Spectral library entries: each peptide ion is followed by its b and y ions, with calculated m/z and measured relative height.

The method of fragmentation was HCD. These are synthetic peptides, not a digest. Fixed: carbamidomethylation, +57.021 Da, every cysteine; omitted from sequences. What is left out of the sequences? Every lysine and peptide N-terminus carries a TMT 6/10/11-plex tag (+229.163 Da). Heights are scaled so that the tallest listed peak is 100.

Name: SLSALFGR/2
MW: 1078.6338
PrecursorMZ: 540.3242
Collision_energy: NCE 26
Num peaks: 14
175.12 48 y1
232.14 10 y2
317.20 27 b1
379.21 5 y3
430.29 20 b2
492.29 6 y4
517.32 17 b3
563.33 14 y5
588.36 40 b4
650.36 26 y6
701.44 100 b5
763.45 30 y7
848.51 62 b6
905.53 43 b7

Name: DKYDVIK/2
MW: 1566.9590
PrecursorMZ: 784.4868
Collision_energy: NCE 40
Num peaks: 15
345.20 21 b1
376.28 61 y1
489.36 24 y2
490.78 28 b4²⁺
540.31 6 b5²⁺
588.43 52 y3
612.39 31 y6²⁺
702.46 15 b2
703.46 16 y4
865.52 10 b3
866.52 15 y5
980.55 100 b4
1079.61 26 b5
1192.70 18 b6
1223.78 6 y6

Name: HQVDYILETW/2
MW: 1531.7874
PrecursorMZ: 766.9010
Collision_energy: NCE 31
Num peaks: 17
205.10 32 y1
306.14 43 y2
367.23 9 b1
435.19 2 y3
436.73 82 b5²⁺
493.27 38 b6²⁺
495.29 13 b2
549.81 10 b7²⁺
594.36 14 b3
614.33 8 b8²⁺
664.86 3 b9²⁺
709.38 57 b4
872.45 100 b5
985.53 100 b6
1098.61 46 b7
1227.66 36 b8
1328.70 3 b9

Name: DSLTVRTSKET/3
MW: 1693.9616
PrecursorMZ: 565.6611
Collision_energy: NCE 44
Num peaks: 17
120.07 6 y1
345.20 65 b1
432.23 80 b2
451.27 16 b6²⁺
475.78 5 y6²⁺
501.79 3 b7²⁺
525.31 8 y7²⁺
545.31 100 b3
575.84 4 y8²⁺
606.37 13 y3
632.38 11 y9²⁺
646.36 84 b4
675.89 38 y10²⁺
693.40 36 y4
745.43 22 b5
794.45 31 y5
1089.61 6 b8

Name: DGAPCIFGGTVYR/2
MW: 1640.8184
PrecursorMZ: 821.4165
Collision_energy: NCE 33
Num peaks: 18
175.12 51 y1
338.18 6 y2
345.20 53 b1
402.22 38 b2
437.25 6 y3
473.26 100 b3
652.34 17 y6
730.34 29 b5
799.41 36 y7
843.42 32 b6
912.49 14 y8
990.49 16 b7
1072.52 7 y9
1169.58 91 y10
1205.58 13 b10
1297.64 59 y12
1304.65 7 b11
1467.71 8 b12

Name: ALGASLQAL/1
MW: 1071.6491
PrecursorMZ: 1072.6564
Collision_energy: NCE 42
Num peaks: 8
132.10 3 y1
301.21 100 b1
414.29 40 b2
471.31 63 b3
542.35 45 b4
629.38 30 b5
742.47 4 b6
870.52 2 b7